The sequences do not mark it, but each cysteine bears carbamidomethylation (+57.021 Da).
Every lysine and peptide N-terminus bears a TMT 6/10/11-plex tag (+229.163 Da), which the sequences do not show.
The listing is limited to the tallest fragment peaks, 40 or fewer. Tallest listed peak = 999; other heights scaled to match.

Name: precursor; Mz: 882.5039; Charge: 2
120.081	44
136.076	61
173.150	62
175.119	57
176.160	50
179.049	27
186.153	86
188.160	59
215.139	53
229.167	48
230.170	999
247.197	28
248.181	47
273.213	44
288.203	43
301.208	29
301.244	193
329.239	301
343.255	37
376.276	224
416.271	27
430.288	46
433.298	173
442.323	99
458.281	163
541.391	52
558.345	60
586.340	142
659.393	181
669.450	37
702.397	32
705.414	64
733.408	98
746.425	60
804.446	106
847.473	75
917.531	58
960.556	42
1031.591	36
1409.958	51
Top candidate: VEQFAITSPEGK (confidence 0.99)
Mods: only the fixed ones
Cleavages seen: 10 of 11
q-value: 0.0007
Measured neutral mass: 1762.993 Da
Order not shown by the fragments: P9-E10
Identified fragments: 230.170 = tag ion, 329.239 = b1, 376.276 = y1, 301.244 = a1, 659.393 = y4, 433.298 = y2, 458.281 = b2, 586.340 = b3, 804.446 = b5, 733.408 = b4, 847.473 = y6, 705.414 = a4, 558.345 = a3, 746.425 = y5, 917.531 = b6, 215.139 = IT internal, 430.288 = a2, 120.081 = F immonium, 960.556 = y7, 1031.591 = y8, 416.271 = y2-NH3

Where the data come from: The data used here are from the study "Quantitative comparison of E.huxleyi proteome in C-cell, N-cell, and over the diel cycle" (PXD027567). The origin of the sample is Emiliania huxleyi. Digestion protease: trypsin. Peptides were fragmented with HCD and the spectra were recorded on Q Exactive HF.